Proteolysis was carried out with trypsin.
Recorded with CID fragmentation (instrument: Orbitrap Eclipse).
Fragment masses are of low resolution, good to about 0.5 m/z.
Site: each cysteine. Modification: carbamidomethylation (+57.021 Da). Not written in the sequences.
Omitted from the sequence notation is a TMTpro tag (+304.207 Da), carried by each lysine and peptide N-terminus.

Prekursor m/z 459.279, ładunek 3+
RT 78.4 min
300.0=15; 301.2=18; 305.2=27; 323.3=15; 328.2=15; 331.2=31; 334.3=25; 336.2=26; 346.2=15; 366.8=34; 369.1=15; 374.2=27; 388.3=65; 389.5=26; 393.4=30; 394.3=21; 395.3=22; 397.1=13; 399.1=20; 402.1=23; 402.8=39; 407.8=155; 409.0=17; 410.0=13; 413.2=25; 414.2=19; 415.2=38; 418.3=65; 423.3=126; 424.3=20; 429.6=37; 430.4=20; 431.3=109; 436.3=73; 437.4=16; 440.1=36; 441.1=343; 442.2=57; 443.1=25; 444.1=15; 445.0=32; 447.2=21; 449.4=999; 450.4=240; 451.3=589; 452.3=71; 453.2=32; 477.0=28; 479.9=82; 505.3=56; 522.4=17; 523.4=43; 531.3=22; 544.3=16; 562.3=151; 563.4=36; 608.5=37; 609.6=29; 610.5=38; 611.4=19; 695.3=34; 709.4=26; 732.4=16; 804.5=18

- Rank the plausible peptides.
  {"GDLAALLSGVR": "fairly high, 95%"}

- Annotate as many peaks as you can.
  y3 331.2
a1 334.3
y4 418.3
b6^2 423.3
a2 449.4
b7^2 479.9
y5 531.3
a3 562.3